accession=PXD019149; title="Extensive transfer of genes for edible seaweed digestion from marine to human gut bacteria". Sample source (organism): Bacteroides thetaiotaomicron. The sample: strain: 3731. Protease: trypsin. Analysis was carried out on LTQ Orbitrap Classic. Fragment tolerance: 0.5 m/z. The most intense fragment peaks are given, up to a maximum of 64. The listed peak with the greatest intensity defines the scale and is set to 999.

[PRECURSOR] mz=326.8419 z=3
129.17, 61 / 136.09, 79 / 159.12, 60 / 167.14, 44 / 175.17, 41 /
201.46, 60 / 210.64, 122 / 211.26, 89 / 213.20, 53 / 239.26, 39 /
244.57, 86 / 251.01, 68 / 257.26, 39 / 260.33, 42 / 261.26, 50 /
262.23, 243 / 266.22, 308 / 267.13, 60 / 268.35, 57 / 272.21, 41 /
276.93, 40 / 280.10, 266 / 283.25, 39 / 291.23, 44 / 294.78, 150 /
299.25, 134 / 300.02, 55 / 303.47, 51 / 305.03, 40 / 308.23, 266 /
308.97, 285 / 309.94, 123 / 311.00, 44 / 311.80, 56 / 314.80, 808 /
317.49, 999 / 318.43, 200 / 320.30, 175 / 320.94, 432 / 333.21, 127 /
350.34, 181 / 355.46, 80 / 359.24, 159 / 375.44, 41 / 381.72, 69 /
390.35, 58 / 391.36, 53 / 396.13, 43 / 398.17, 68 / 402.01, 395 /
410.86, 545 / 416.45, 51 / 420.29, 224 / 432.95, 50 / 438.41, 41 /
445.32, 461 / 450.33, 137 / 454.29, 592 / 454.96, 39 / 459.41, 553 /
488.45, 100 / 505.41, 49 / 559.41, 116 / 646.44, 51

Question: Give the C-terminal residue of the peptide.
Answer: The residue is arginine (R).

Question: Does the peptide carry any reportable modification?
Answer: No modifications to list.

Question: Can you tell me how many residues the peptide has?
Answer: 9 residues long.

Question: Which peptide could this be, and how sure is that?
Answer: ASRPFSASR - 99%

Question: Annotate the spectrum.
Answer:
159.12  b2
175.17  y1
210.64  y4++
262.23  y2
280.10  b5++
314.80  b6-H2O++
320.94  parent-H2O+++
333.21  y3
350.34  b7-H2O++
359.24  b7++
410.86  y7++
420.29  y4
454.29  y8++
559.41  b5
646.44  b6

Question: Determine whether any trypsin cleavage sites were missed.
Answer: No missed sites.

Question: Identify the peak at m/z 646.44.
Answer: What appears at m/z 646.44 is b6, namely the first 6 residues (ASRPFS), charge 1+.

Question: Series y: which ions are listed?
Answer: y1, y2, y3, y4, y7 and y8.

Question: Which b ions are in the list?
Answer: b2, b5, b6 and b7.